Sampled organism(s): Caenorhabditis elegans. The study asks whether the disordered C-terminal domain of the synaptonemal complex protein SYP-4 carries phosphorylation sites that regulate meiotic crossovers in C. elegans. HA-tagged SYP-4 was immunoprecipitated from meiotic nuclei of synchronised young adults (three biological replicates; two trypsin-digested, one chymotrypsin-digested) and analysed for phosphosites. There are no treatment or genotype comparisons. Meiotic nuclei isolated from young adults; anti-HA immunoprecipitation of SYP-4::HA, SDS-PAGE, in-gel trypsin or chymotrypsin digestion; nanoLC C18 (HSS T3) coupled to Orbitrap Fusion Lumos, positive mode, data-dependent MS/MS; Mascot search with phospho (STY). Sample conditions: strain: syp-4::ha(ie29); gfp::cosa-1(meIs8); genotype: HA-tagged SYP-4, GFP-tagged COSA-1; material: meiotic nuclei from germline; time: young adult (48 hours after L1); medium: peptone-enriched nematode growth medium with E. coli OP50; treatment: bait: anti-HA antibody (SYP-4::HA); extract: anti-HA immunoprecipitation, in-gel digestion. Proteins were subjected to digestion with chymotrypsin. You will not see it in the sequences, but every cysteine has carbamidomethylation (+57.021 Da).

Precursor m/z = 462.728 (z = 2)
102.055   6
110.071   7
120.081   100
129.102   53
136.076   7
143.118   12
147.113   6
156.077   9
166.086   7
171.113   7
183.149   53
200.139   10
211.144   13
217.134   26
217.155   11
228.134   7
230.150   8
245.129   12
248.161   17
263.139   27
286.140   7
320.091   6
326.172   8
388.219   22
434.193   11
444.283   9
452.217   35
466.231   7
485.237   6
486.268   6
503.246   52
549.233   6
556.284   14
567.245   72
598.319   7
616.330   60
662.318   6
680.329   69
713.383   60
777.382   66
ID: FPLDGM[Oxidation]TK
Certainty: 99%
Modified residues: oxidation on M6
Formula: C41H65N9O13S
Explained intensity: 82%
Bond coverage: 6 of 7
Protein match: Probable arginine kinase F46H5.3 (F46H5.3, Q10454)
Location: 209-216
Organism: Caenorhabditis elegans
Precursor neutral mass: 923.441 Da
Peptide ends: one end was not made by the enzyme
Matched peaks: 147.113 = y1; 248.161 = y2; 452.217 = y4; 567.245 = y5; 680.329 = y6; 777.382 = y7; 245.129 = b2; 129.102 = y1-H2O; 230.150 = y2-H2O; 388.219 = y4-CH4SO; 503.246 = y5-CH4SO; 549.233 = y5-H2O; 616.330 = y6-CH4SO; 662.318 = y6-H2O; 713.383 = y7-CH4SO; 217.134 = a2; 183.149 = int. PL-CO; 211.144 = int. PL; 286.140 = int. LDG; 320.091 = int. DGM[Oxidation]; 326.172 = int. PLD; 120.081 = imm(F)